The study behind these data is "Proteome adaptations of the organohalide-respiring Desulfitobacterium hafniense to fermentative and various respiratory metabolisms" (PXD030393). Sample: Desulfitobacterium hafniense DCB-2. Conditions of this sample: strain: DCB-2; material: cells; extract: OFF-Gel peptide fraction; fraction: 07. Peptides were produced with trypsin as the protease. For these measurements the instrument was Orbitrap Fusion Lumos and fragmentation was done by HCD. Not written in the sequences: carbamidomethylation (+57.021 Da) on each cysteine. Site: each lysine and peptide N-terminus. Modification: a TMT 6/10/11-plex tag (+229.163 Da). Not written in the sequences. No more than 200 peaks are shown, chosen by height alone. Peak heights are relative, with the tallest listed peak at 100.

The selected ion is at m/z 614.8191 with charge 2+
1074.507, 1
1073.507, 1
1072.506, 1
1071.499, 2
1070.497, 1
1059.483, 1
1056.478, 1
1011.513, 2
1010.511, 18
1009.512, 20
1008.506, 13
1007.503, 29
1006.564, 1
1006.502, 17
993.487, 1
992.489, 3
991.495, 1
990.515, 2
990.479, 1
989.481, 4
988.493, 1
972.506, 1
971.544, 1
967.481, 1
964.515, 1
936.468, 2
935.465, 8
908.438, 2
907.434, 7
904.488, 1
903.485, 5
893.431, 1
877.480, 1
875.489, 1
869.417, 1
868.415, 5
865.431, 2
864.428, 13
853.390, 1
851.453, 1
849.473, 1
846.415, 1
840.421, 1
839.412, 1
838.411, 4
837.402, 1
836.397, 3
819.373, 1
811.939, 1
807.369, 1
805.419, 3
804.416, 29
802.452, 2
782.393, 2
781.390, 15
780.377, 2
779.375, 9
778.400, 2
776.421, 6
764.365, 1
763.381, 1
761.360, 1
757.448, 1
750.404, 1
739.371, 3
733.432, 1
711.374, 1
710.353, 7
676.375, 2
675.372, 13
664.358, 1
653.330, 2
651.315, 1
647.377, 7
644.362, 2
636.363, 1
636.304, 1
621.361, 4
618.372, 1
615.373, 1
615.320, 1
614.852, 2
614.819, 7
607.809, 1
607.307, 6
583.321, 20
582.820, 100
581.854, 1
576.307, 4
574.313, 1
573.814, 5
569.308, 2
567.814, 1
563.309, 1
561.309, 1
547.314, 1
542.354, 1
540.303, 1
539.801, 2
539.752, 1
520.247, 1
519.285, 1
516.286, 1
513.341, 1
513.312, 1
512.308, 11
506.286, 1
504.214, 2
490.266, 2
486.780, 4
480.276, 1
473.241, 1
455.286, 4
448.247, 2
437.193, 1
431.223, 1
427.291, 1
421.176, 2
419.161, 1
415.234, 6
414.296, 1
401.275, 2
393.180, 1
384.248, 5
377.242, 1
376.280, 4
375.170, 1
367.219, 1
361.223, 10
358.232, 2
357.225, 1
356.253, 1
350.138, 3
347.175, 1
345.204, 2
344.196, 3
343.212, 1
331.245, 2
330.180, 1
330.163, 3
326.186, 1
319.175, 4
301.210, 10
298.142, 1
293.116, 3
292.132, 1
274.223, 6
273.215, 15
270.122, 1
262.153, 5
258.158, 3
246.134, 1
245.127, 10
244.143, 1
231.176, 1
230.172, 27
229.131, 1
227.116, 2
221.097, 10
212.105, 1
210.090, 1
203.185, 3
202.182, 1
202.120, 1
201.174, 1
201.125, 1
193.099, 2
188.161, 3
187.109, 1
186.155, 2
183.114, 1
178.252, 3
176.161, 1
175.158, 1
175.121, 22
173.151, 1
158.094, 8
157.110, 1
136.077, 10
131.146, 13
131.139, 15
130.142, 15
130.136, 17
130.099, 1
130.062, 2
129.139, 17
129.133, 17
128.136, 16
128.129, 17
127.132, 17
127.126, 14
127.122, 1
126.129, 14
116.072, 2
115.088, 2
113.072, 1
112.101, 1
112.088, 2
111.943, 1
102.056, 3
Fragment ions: 175.12 y1 +R, 262.15 y2 +S, 361.22 y3 +V, 490.27 y4 +E, 653.33 y5 +Y, 710.35 y6 +G, 781.39 y7 +A, 301.21 b1 +A, 448.25 b2 +M[Oxidation], 519.29 b3 +A, 576.31 b4 +G, 739.37 b5 +Y, 868.42 b6 +E, 967.48 b7 +V, 157.11 y1-H2O, 158.09 y1-NH3, 244.14 y2-H2O, 245.13 y2-NH3, 343.21 y3-H2O, 344.20 y3-NH3, 473.24 y4-NH3, 636.30 y5-NH3, 763.38 y7-H2O, 764.37 y7-NH3, 864.43 y8-CH4SO, 384.25 b2-CH4SO, 455.29 b3-CH4SO, 512.31 b4-CH4SO, 675.37 b5-CH4SO, 804.42 b6-CH4SO, 903.49 b7-CH4SO, 990.52 b8-CH4SO, 273.22 a1, 711.37 a5, 840.42 a6, 582.82 parent-CH4SO^2, 614.82 parent^2, 292.13 internal AGY, 350.14 internal GYE, 421.18 internal AGYE, 102.06 E immonium, 112.09 R-NH3 immonium, 136.08 Y immonium, 230.17 tag ion, 126.13 reporter ion, 127.12 reporter ion, 127.13 reporter ion, 127.13 reporter ion, 128.13 reporter ion, 128.14 reporter ion, 129.13 reporter ion, 129.14 reporter ion, 130.14 reporter ion, 130.14 reporter ion, 131.14 reporter ion, 131.15 reporter ion, 231.18 tag ion+i, 513.31 b4-CH4SO+i, 583.32 parent-CH4SO^2+i, 615.32 parent^2+i, 676.38 b5-CH4SO+i, 782.39 y7+i, 805.42 b6-CH4SO+i, 865.43 y8-CH4SO+i, 869.42 b6+i, 904.49 b7-CH4SO+i
Peptide matches:
  AM[Oxidation]AGYEVSR (prob. 0.99)
Elemental formula: C49[13C]4H86N13[15N]O17S; Monoisotopic mass: 1227.6121 Da; Explained intensity: 63%; Bond coverage: 8 of 8; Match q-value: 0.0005; Protein match: Arginine--tRNA ligase (argS, B8FZ89); Position in protein: 160-168; Measured neutral mass: 1227.624 Da; Termini: one end was not made by the enzyme; Residues whose order the peaks leave open: none